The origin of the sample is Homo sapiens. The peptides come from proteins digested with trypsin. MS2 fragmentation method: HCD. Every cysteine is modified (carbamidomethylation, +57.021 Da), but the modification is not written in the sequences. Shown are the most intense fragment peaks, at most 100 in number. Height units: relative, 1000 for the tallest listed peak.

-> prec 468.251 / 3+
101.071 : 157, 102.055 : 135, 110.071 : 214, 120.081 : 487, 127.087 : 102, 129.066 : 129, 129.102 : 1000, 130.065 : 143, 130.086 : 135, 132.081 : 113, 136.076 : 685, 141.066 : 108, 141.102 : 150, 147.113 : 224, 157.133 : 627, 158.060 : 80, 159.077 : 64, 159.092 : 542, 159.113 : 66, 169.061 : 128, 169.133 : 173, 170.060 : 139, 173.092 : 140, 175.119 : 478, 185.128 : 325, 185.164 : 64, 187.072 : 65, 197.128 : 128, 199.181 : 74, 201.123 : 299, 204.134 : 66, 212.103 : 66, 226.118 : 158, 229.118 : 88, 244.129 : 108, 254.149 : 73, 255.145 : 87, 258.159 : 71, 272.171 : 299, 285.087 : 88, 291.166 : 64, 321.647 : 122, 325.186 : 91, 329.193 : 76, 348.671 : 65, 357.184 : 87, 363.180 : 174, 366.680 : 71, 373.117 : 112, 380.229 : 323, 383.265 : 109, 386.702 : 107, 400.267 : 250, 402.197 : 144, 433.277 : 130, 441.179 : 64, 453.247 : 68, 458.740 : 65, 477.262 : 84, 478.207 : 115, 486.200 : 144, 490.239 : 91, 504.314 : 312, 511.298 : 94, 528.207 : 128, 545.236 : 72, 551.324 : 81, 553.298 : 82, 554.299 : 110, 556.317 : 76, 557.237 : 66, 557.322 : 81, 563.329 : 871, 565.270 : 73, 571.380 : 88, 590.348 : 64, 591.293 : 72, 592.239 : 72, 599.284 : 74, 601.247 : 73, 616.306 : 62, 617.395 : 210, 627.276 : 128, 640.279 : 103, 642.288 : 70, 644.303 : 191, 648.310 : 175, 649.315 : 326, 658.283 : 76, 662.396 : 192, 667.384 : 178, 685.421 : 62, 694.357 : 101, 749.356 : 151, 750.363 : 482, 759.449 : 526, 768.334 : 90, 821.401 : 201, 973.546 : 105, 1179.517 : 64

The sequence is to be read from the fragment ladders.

The precursor ion at m/z 468.251 carries charge 3+, so its neutral mass is 1401.731 Da.

y series, reading in from the C-terminus, initial value water plus a proton (19.018):
y1 175.119: +156.101 = R
y2 272.171: +97.052 = P
y3 400.267: +128.096 = K
y4 563.329: +163.062 = Y
y5 662.396: +99.067 = V
y6 759.449: +97.053 = P
y8 973.546: +214.097 = perhaps D + V (order unknown)
Last y ion to MH+: 429.19 = a gap of unknown composition

Here is the b series, read from the N-terminus and starting from a proton (1.007):
b ion 545.236: +544.229 = a gap of unknown composition
b ion 644.303: +99.067 = V

The complement of y 973.546 lies 115.04 from b 545.236: D

From these steps alone: {429.19}DVPVYKPR.

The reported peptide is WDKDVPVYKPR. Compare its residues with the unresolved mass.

- WDK: calculated 429.201, observed 429.19
Total: 1401.740 Da calculated, 1401.731 Da from the precursor.

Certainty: 0.90
Fragment annotation:
136.076: Y immonium
159.092: W immonium
175.119: y1
255.145: y2-NH3
272.171: y2
325.186: y8+++
380.229: y6++
400.267: y3
528.207: b4-NH3
545.236: b4
551.324: y9++
563.329: y4
616.306: a5
627.276: b5-NH3
644.303: b5
662.396: y5
759.449: y6
973.546: y8